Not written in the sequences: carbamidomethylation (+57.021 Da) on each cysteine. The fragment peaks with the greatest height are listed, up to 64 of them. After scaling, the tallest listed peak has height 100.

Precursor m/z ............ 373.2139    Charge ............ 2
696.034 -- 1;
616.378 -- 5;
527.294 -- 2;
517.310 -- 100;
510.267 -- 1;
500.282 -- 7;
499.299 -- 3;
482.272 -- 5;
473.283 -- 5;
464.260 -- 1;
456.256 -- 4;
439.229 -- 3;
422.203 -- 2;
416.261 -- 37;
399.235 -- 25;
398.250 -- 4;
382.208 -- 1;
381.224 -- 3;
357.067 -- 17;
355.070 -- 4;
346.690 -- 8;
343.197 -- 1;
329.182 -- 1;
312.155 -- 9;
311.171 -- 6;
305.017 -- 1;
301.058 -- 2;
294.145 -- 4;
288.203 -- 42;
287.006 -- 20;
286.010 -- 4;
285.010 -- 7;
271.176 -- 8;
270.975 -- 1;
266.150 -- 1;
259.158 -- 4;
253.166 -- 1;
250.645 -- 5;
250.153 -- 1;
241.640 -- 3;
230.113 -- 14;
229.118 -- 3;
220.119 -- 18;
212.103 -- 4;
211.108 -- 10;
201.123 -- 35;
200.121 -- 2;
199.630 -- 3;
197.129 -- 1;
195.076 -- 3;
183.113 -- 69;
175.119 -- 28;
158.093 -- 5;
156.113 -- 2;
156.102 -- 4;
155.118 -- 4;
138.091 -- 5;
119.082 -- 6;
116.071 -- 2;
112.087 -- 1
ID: EVTGALR [probable, 85%]; another sequence or form [unlikely, 15%]
Chemical formula: C31H56N10O11; Monoisotopic mass: 744.4130 Da; Backbone bonds with an ion: 5 of 6; Precursor neutral mass: 744.413 Da
Matched peaks: 112.087 = immonium R-17, 158.093 = y1-17, 175.119 = y1, 200.121 = y4-17^2, 201.123 = a2, 211.108 = b2-18, 212.103 = int TGA-18, 229.118 = b2, 230.113 = int TGA, 250.153 = y5-18^2, 250.645 = y5-17^2, 259.158 = y5^2, 271.176 = y2-17, 288.203 = y2, 312.155 = b3-18, 329.182 = int VTGA, 343.197 = int TGAL, 398.250 = y4-18, 399.235 = y4-17, 416.261 = y4, 499.299 = y5-18, 500.282 = y5-17, 517.310 = y5, 616.378 = y6

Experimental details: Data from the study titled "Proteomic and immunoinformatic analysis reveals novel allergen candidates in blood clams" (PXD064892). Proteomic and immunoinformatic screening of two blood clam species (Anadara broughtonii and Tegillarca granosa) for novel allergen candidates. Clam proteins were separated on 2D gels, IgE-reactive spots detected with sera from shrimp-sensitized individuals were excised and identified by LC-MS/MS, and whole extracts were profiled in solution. Digestion of the proteins employed trypsin. Mass spectrometer used: Orbitrap Exploris 240.